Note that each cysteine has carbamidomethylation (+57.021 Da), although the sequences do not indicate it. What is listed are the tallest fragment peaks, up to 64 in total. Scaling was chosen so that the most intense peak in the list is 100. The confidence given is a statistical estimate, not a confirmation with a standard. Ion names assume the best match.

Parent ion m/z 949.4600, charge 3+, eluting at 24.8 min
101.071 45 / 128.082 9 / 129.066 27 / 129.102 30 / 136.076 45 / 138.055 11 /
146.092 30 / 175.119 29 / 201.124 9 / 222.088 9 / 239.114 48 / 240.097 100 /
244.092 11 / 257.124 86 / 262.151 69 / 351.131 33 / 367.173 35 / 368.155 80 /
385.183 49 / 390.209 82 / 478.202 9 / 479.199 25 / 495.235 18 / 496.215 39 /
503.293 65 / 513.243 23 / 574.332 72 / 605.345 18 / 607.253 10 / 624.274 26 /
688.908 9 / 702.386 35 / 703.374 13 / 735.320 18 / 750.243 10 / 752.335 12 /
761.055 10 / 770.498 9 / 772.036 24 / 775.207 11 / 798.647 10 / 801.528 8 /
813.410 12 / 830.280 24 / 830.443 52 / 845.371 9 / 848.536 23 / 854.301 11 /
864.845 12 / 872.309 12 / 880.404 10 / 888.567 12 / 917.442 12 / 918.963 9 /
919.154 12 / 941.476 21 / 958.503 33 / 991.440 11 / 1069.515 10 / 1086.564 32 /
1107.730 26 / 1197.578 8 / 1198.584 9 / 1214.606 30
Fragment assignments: 101.071 -> imm. Q | 136.076 -> imm. Y | 175.119 -> y1 | 201.124 -> b2 | 262.151 -> y2 | 385.183 -> internal QQQ | 390.209 -> y3 | 503.293 -> y4 | 513.243 -> internal QQQQ | 574.332 -> y5 | 702.386 -> y6 | 735.320 -> b6 | 813.410 -> y7-NH3 | 830.443 -> y7 | 845.371 -> b7-H2O | 918.963 -> y15-H2O++ | 941.476 -> y8-NH3 | 958.503 -> y8 | 991.440 -> b8 | 1086.564 -> y9 | 1214.606 -> y10
Likeliest peptide: LSYDQQQQQQQQQQQQQQALQSR with an M+1 precursor - 0.90
Modified residues: none | Calculated mass: 2844.3499 Da | Matched intensity: 44% | Protein match: Retinoic acid-induced protein 1 (RAI1, Q7Z5J4) | Location: 274-296 | Organism: Homo sapiens | Precursor neutral mass: 2845.358 Da (M+1 peak) | Stretches of unproven order: L1-S2, Y3-Q6

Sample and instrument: Source species: Homo sapiens. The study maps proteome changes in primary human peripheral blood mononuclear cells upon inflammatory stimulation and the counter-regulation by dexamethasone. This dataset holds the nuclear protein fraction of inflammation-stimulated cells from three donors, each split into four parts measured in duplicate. Conditions of this sample: material: peripheral blood mononuclear cells; treatment: inflammatory stimulation; extract: nuclear proteins; method: Q Exactive LC-MS/MS. The enzyme used for digestion was trypsin. The fragments were produced by HCD.